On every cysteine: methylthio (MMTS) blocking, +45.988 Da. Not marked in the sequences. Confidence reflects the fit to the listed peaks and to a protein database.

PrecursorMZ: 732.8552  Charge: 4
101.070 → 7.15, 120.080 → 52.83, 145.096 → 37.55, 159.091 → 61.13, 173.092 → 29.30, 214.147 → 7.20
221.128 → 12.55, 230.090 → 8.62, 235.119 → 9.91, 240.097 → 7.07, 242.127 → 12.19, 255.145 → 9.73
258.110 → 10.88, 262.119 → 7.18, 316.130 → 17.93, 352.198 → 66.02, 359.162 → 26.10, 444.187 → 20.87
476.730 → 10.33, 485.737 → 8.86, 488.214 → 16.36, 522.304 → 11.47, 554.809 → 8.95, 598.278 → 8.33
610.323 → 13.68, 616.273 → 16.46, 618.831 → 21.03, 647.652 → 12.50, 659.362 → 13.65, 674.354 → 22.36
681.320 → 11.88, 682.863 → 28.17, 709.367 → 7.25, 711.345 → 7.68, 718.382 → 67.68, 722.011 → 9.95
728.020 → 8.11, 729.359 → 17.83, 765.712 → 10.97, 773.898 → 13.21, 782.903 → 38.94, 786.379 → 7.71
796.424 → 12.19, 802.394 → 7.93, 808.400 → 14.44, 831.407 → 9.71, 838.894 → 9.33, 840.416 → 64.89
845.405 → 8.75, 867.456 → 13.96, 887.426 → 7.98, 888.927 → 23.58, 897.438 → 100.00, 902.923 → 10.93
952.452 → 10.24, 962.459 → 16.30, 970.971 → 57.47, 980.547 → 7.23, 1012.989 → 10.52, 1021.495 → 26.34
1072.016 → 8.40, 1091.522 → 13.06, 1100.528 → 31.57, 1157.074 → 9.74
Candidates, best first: {"TAWEQLGTTFNDEAQQQLAHHGLPHV": "99%"}
Chemical formula: C129H190N38O41; Monoisotopic mass: 2927.3951 Da; Precursor mass error: -1.2 ppm; Bond coverage: 21 of 25; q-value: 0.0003; Source protein: GLOBIN domain-containing protein (HPBE_LOCUS8958, A0A183FNA3); Protein's organism: Heligmosomoides polygyrus; Observed mass: 2927.392 Da; Order not shown by the fragments: T1-A2, W3-E4, G22-L23, H25-V26
Assignments: 101.070: Q immonium, 120.080: F immonium, 145.096: a2, 159.091: W immonium, 173.092: b2, 235.119: int. PH, 240.097: int. EQ-H2O, 255.145: y2, 258.110: int. EQ, 262.119: int. FN, 316.130: int. WE, 352.198: y3, 444.187: int. WEQ, 488.214: b4, 522.304: y5, 554.809: y10^2, 610.323: y11-NH3^2, 616.273: b5, 618.831: y11^2, 647.652: y17^3, 659.362: y6, 674.354: y12-NH3^2, 682.863: y12^2, 711.345: b6-H2O, 718.382: y13^2, 729.359: b6, 773.898: y14-H2O^2, 782.903: y14^2, 786.379: b7, 796.424: y7, 831.407: y15-H2O^2, 840.416: y15^2, 867.456: y8, 887.426: b8, 888.927: y16-NH3^2, 897.438: y16^2, 962.459: y17-NH3^2, 970.971: y17^2, 980.547: y9, 1012.989: y18-NH3^2, 1021.495: y18^2, 1072.016: y19^2, 1091.522: y20-H2O^2, 1100.528: y20^2, 1157.074: y21^2

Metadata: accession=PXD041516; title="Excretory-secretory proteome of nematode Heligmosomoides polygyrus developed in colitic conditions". Material from Heligmosomoides polygyrus bakeri was analysed. Experimental condition: material: excretory-secretory products; time: L4 stage (6 days post infection). The protease here was trypsin. The measurements were made on LTQ Orbitrap Elite.